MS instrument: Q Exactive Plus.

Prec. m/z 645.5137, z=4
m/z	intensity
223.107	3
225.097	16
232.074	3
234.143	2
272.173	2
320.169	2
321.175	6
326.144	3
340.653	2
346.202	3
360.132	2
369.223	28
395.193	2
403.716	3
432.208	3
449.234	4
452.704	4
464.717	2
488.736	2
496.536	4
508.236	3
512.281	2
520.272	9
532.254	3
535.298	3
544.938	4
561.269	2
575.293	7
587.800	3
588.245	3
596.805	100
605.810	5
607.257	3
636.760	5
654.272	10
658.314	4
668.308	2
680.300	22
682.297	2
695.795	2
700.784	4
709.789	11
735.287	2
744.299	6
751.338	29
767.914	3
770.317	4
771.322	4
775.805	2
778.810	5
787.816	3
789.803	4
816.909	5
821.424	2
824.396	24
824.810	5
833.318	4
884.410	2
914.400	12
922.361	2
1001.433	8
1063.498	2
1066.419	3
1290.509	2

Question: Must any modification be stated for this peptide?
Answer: Yes. Present: carbamidomethylation on C10, carbamidomethylation on C13 and carbamidomethylation on C17.

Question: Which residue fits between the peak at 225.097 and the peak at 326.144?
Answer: Delta = 101.047; match: threonine (T) (residue mass 101.048).

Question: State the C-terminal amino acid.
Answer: Lysine, symbol K.

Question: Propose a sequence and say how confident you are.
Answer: SHTGERPYSC(+57.02)DQC(+57.02)SYAC(+57.02)AQSSK, probability 0.99

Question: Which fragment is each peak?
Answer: {"225.097": "b2", "234.143": "y2", "321.175": "y3", "326.144": "b3", "340.653": "y6(2+)", "360.132": "int(C(+57.02)AQ)", "432.208": "y4-NH3", "449.234": "y4", "464.717": "b8(2+)", "508.236": "b9(2+)", "520.272": "y5", "588.245": "b10(2+)", "636.760": "b11-H2O(2+)", "668.308": "b6", "680.300": "y6", "700.784": "b12-H2O(2+)", "709.789": "b12(2+)", "751.338": "y7", "789.803": "b13(2+)", "824.810": "b14-NH3(2+)", "833.318": "b14(2+)", "914.400": "y8", "1001.433": "y9", "1290.509": "b11"}

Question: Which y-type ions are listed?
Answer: y2, y3, y4, y5, y6, y7, y8 and y9.